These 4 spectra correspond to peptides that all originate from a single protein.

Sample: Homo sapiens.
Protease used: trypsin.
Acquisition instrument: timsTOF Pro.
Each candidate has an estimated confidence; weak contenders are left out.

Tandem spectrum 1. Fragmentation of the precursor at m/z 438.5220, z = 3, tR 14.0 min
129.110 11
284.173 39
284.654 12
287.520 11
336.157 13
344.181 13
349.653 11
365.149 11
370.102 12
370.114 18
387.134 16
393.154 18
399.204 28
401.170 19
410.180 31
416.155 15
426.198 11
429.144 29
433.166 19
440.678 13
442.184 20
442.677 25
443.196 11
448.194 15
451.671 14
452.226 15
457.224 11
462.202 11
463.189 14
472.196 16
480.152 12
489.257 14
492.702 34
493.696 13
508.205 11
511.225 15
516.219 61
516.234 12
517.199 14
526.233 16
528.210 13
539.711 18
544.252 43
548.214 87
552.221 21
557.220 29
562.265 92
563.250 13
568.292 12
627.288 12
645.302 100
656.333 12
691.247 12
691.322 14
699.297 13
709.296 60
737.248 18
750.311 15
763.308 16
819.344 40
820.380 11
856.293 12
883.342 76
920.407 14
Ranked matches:
* SLETC(+71.04)M(+15.99)YDHK: near certain
Marked peaks: 284.173 (y2 +HK) | 399.204 (y3 +D) | 562.265 (y4 +Y) | 709.296 (y5 +M(+15.99)) | 883.342 (y6 +C(+71.04)) | 442.184 (y6 2+) | 492.702 (y7 2+ +T) | 557.220 (y8 2+ +E) | 544.252 (y4-H2O) | 645.302 (y5-CH4SO) | 819.344 (y6-CH4SO) | 410.180 (y6-CH4SO 2+) | 433.166 (y6-H2O 2+) | 548.214 (y8-H2O 2+) | 344.181 (LET internal) | 416.155 (YDH internal)

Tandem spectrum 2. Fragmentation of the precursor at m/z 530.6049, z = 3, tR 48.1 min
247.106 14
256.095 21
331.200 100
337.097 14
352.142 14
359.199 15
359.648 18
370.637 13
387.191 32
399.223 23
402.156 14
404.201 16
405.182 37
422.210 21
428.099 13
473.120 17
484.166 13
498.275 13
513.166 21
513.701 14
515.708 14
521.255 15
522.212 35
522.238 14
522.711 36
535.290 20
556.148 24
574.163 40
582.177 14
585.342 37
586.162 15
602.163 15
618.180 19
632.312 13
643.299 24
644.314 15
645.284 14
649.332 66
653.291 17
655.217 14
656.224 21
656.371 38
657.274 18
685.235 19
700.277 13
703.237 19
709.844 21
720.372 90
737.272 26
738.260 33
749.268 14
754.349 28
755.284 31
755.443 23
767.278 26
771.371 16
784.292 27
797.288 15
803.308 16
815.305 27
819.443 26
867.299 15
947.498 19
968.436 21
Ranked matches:
* DSAIQQQVANLQM(+15.99)K: near certain
Marked peaks: 422.210 (y3 +QM(+15.99)K) | 535.290 (y4 +L) | 649.332 (y5 +N) | 720.372 (y6 +A) | 819.443 (y7 +V) | 947.498 (y8 +Q) | 387.191 (b4) | 643.299 (b6 +QQ) | 771.371 (b7 +Q) | 405.182 (y3-NH3) | 632.312 (y5-NH3) | 656.371 (y6-CH4SO) | 755.443 (y7-CH4SO) | 256.095 (b3-H2O) | 754.349 (b7-NH3)

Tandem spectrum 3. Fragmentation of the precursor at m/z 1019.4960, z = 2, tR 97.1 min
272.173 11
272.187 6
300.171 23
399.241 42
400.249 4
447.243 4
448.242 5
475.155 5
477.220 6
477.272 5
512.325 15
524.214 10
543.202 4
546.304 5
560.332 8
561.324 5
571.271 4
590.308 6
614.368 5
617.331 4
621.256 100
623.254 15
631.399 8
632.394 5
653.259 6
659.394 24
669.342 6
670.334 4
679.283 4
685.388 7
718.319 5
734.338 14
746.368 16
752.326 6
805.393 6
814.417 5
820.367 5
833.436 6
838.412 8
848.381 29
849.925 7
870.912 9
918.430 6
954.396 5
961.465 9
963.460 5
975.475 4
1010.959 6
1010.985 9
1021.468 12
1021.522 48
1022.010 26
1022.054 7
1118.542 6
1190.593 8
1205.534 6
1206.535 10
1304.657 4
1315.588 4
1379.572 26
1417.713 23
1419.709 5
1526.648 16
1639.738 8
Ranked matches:
* WLVLFC(+71.04)DEINLPDM(+15.99)DK: near certain
Marked peaks: 621.256 (y5) | 734.338 (y6 +L) | 848.381 (y7 +N) | 961.465 (y8 +I) | 1205.534 (y10 +DE) | 1379.572 (y11 +C(+71.04)) | 1526.648 (y12 +F) | 1639.738 (y13 +L) | 820.367 (y13 2+) | 300.171 (b2 +WL) | 399.241 (b3 +V) | 512.325 (b4 +L) | 659.394 (b5 +F) | 833.436 (b6 +C(+71.04)) | 1190.593 (b9 +DEI) | 1304.657 (b10 +N) | 1417.713 (b11 +L) | 1315.588 (y11-CH4SO) | 272.173 (a2) | 631.399 (a5) | 1010.985 (parent-NH3 2+)

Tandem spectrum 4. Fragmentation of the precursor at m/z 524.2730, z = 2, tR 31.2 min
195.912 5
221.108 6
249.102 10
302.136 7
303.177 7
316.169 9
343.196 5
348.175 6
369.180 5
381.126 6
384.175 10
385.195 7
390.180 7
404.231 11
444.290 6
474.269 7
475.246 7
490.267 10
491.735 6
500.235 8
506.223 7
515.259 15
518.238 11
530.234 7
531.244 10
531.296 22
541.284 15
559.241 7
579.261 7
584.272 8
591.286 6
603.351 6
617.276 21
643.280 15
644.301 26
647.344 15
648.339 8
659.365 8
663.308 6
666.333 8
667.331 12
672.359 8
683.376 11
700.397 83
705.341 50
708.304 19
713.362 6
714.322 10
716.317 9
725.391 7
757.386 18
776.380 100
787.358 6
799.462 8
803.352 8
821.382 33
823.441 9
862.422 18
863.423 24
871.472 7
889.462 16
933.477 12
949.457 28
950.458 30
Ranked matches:
* ASLAC(+71.04)GPMVK: near certain
Marked peaks: 474.269 (y4) | 531.296 (y5 +G) | 705.341 (y6 +C(+71.04)) | 776.380 (y7 +A) | 889.462 (y8 +L) | 343.196 (b4) | 515.259 (parent-H2O 2+)

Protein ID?
Cytoplasmic dynein 1 heavy chain 1 (DYNC1H1, Q14204).